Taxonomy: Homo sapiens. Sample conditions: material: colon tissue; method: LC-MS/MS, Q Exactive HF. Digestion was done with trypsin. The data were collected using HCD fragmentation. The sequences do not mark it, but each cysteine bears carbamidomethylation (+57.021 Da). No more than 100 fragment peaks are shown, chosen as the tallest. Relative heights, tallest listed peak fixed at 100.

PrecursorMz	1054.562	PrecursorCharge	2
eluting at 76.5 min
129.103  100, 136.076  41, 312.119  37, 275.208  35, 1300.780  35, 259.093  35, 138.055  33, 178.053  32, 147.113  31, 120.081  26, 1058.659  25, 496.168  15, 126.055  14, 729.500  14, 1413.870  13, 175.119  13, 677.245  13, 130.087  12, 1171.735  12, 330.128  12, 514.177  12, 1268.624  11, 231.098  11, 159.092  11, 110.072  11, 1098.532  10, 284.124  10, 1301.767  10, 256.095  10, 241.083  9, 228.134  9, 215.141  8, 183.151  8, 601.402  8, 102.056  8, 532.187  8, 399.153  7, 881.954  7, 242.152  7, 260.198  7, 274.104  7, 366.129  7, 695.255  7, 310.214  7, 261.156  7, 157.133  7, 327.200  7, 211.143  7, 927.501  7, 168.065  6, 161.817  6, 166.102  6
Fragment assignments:
129.103	y1-18
136.076	immonium Y
312.119	b3-18
275.208	y2
1300.780	y11
259.093	b2
147.113	y1
1058.659	y9
729.500	y6
1413.870	y12
677.245	b6-18
130.087	y1-17
1171.735	y10
330.128	b3
514.177	b5-18
231.098	a2
256.095	int ASD-18
241.083	b2-18
228.134	int NL
215.141	int TI
601.402	y5
102.056	a1
532.187	b5
399.153	b4-18
274.104	int ASD
366.129	int SDY
695.255	b6
Putative peptide: EEASDYLELDTIKNLVKK
Conf.: 99%
PTMs: none
Intensity explained: 65%
Cleavages seen: 11 of 17
Neutral mass: 2107.109 Da
Stretches of unproven order: S4-D5, D10-I12, N14-V16